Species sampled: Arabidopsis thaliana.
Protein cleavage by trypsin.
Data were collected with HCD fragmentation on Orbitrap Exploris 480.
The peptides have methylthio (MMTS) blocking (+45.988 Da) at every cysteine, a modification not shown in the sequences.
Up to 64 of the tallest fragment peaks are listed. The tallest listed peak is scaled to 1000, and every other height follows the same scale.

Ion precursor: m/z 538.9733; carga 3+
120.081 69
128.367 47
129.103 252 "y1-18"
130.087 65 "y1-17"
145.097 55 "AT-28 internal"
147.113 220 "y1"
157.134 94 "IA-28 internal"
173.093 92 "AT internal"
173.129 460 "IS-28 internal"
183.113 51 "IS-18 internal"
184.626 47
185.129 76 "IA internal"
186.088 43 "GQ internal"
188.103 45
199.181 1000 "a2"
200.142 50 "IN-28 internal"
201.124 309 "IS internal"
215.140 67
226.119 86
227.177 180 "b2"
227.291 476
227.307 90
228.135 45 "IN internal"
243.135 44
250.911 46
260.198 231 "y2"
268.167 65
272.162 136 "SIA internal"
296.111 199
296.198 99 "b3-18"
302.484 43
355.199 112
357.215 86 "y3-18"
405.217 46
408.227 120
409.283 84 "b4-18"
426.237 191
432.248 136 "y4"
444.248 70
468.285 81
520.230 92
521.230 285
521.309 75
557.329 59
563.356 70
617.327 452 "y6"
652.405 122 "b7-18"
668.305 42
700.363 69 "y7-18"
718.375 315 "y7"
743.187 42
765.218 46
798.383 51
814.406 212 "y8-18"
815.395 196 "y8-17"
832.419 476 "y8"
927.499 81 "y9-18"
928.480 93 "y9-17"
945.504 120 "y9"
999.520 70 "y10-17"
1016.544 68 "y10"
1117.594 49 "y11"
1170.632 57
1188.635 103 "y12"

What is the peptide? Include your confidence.
* LISIATAINTGQGDLK 0.99

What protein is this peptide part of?
Ubiquitin-activating enzyme E1 1 (UBA1, P93028), residues 385 to 400; number of other genes with the same peptide: 2.

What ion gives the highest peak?
The ion a2 accounts for m/z 199.181: the first 2 residues (LI), charge 1+, minus CO.